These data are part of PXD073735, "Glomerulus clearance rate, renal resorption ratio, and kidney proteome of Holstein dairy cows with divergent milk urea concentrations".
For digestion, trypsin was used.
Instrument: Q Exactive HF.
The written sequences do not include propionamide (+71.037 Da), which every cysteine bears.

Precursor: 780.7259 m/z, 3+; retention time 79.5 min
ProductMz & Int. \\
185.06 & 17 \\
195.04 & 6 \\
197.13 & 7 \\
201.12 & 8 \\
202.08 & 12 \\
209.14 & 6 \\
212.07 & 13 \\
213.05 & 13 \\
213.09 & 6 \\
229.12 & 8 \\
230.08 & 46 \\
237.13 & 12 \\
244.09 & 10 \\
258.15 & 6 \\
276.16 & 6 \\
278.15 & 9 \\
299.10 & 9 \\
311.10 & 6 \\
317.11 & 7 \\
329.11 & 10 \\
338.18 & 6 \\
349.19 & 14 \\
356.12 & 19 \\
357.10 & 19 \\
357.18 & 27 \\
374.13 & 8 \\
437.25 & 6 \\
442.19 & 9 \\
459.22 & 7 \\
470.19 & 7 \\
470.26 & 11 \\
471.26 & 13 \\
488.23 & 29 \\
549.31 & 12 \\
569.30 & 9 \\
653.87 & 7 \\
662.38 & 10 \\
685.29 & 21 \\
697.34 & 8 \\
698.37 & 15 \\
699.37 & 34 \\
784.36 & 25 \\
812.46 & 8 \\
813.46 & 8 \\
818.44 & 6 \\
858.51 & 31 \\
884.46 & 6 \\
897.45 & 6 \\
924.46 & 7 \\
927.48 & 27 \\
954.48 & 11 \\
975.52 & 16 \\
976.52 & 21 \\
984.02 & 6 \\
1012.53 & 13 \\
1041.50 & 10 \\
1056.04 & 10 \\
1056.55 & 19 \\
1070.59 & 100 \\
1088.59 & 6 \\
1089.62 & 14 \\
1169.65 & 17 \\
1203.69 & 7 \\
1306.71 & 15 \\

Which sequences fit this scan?
#1 DNSGLSMESIHVPDPVISIAMK (confidence 99%)

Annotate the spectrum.
278.15 = y2; 349.19 = y3; 549.31 = y5; 662.38 = y6; 858.51 = y8; 1070.59 = y10; 1169.65 = y11; 1306.71 = y12; 653.87 = y12²⁺; 818.44 = y15²⁺; 927.48 = y17²⁺; 984.02 = y18²⁺; 1012.53 = y19²⁺; 1056.04 = y20²⁺; 230.08 = b2; 317.11 = b3; 374.13 = b4; 212.07 = b2-H2O; 213.05 = b2-NH3; 299.10 = b3-H2O; 356.12 = b4-H2O; 357.10 = b4-NH3; 470.19 = b5-NH3; 202.08 = a2; 197.13 = internal-VP; 201.12 = internal-LS; 209.14 = internal-HV-CO; 213.09 = internal-PD; 237.13 = internal-HV; 258.15 = internal-SGL; 338.18 = internal-SIH; 437.25 = internal-SIHV; 1056.55 = y20²⁺ M+1

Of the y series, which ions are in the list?
y2, y3, y5, y6, y8, y10, y11, y12, y15, y17, y18, y19 and y20.

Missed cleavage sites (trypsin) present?
No, none.

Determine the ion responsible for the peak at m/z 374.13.
Ion: b4. m/z: 374.13. Corresponds to the first 4 residues (DNSG), charge 1+.

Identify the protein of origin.
Elongation factor G, mitochondrial (GFM1, A0AAA9TGR1), residues 443 to 464.